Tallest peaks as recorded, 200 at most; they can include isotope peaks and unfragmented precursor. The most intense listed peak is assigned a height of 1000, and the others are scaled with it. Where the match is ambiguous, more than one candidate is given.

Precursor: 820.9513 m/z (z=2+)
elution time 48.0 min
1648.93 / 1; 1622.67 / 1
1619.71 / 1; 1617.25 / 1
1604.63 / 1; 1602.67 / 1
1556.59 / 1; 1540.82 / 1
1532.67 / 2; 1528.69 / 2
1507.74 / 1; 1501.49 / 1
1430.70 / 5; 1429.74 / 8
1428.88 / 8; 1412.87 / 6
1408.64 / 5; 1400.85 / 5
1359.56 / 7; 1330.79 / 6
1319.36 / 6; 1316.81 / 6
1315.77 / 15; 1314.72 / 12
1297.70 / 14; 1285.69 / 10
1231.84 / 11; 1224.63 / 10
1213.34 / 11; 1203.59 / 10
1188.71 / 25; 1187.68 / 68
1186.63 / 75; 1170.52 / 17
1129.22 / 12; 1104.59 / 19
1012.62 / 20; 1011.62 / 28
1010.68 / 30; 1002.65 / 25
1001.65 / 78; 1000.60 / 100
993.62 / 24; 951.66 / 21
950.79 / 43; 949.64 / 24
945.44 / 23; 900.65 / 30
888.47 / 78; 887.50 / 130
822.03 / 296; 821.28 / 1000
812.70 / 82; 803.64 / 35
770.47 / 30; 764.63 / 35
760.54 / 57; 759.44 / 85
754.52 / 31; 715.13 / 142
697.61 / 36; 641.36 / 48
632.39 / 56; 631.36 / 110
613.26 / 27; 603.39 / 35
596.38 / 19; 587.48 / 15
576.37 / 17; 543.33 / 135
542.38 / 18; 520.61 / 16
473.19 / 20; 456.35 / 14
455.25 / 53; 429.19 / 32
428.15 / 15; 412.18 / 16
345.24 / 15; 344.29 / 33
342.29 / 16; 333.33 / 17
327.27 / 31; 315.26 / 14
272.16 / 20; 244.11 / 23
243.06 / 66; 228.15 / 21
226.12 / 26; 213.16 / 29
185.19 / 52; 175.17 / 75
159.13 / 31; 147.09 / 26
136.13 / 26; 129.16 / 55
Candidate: LVNQWIKQPLMDR
Probability: 0.99
Also possible: none close
Calculated mass: 1639.8868 Da
Precursor mass error: +0.7 ppm
Intensity explained: 35%
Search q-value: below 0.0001
Taxon: Mus musculus
Stretches of unproven order: P9-D12
Matched peaks: 175.17 -> y(1)+ | 631.36 -> y(5)+ | 759.44 -> y(6)+ | 887.50 -> y(7)+ | 1000.60 -> y(8)+ | 1186.63 -> y(9)+ | 1314.72 -> y(10)+ | 1428.88 -> y(11)+ | 715.13 -> y(11)++ | 764.63 -> y(12)++ | 213.16 -> b(2)+ | 327.27 -> b(3)+ | 455.25 -> b(4)+ | 641.36 -> b(5)+ | 754.52 -> b(6)+ | 1010.68 -> b(8)+ | 272.16 -> y(2)-H2O+ | 1297.70 -> y(10)-NH3+ | 993.62 -> b(8)-NH3+ | 1203.59 -> b(10)-NH3+ | 185.19 -> a(2)+ | 159.13 -> W immonium | 456.35 -> b(4)+ isotope | 632.39 -> y(5)+ isotope | 888.47 -> y(7)+ isotope | 1001.65 -> y(8)+ isotope | 1187.68 -> y(9)+ isotope | 1429.74 -> y(11)+ isotope

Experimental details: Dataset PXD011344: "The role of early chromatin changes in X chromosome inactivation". Sample species: Mus musculus. Sample details: strain: TX1072 female embryonic stem cell line or derived clone; material: embryonic stem cell nuclear extract; extract: anti-FLAG immunoprecipitation, on-bead digest. The protease here was trypsin. Spectra were recorded on Orbitrap Fusion using HCD fragmentation. Fragments were measured at unit resolution, so match them within 0.5 m/z.